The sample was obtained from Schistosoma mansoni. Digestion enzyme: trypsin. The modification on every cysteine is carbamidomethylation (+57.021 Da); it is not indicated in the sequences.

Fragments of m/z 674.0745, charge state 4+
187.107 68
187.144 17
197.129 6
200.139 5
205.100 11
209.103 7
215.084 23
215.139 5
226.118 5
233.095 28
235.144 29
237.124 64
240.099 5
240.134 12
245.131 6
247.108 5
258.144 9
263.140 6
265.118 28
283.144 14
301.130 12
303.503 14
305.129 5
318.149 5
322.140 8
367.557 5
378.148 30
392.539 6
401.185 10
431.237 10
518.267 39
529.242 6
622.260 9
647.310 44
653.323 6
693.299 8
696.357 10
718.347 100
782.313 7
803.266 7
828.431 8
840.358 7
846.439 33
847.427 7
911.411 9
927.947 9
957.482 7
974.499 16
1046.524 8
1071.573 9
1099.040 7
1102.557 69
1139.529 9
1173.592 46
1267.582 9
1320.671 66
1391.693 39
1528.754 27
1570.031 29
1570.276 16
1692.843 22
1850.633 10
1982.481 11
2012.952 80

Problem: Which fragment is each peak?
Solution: y7 (718.35) | y19 (2012.95) | y11 (1102.56) | b2 (187.11) | y13 (1320.67) | int(TY-CO) (237.12) | y12 (1173.59) | y6 (647.31) | y14 (1391.69) | y5 (518.27) | y8 (846.44) | int(YV-CO) (235.14) | int(MT) (233.10) | int(TY) (265.12) | y15 (1528.75) | int(MT-H2O) (215.08) | y9 (974.50) | int(YH) (301.13) | int(VSA-H2O) (240.13) | int(MT-CO) (205.10) | y14 2+ (696.36) | b4-H2O (401.19) | y4 (431.24) | y17 2+ (927.95) | int(VSA) (258.14) | int(SAY) (322.14) | y8-H2O (828.43) | y9-NH3 (957.48) | int(HA) (209.10) | int(YV) (263.14) | int(TY-H2O) (247.11) | b3 (318.15) | int(KA) (200.14)

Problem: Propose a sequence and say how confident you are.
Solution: {"SVMTYVSAYYHAFAGAQKAESAANR": "near certain"}

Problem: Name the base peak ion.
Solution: That peak, m/z 718.347, is y7: the last 7 residues (AESAANR), charge 1+.

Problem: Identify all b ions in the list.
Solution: b2 and b3.

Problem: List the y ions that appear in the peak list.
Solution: y4, y5, y6, y7, y8, y9, y11, y12, y13, y14, y15, y17 and y19.

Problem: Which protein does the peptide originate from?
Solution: Putative alpha-actinin (A0A3Q0KE94), residues 242 to 266.